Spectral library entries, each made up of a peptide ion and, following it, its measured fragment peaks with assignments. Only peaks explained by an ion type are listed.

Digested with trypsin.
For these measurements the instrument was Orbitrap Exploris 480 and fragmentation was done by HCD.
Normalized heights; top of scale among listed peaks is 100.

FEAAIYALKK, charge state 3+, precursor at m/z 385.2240
#1 115.086(9%) [internal-AA-CO]
#2 120.080(100%) [F immonium]
#3 129.102(40%) [y1-H2O+]
#4 130.086(6%) [y1-NH3+]
#5 136.075(30%) [Y immonium]
#6 143.081(4%) [internal-AA]
#7 147.112(10%) [y1+]
#8 157.133(9%) [internal-AI-CO]
#9 173.092(5%) [internal-EA-CO]
#10 185.128(3%) [internal-AI]
#11 201.087(3%) [internal-EA]
#12 242.186(6%) [internal-LK]
#13 249.123(15%) [a2+]
#14 272.124(5%) [internal-EAA]
#15 275.207(10%) [y2+]
#16 277.114(7%) [b2+]
#17 388.290(6%) [y3+]
#18 419.193(4%) [b4+]
#19 459.326(13%) [y4+]
#20 622.389(20%) [y5+]
#21 735.472(6%) [y6+]
#22 806.508(4%) [y7+]
Probability correct: 99%

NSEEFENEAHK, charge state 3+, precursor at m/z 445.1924
#1 110.071(46%) [H immonium]
#2 120.080(100%) [F immonium]
#3 129.102(89%) [y1-H2O+]
#4 130.086(46%) [y1-NH3+]
#5 147.112(86%) [y1+]
#6 174.087(27%) [a2+]
#7 202.082(18%) [b2+]
#8 266.160(17%) [y2-H2O+]
#9 284.171(40%) [y2+]
#10 355.164(21%) [y6-H2O++]
#11 355.212(23%) [y3+]
#12 437.705(35%) [y7++]
#13 466.240(16%) [y4-H2O+]
#14 484.246(22%) [y4+]
#15 493.221(29%) [y8-H2O++]
#16 502.225(14%) [y8++]
#17 581.264(22%) [y5-NH3+]
#18 598.292(49%) [y5+]
#19 709.322(23%) [y6-H2O+]
#20 727.341(36%) [y6+]
#21 874.395(26%) [y7+]
Probability correct: 99%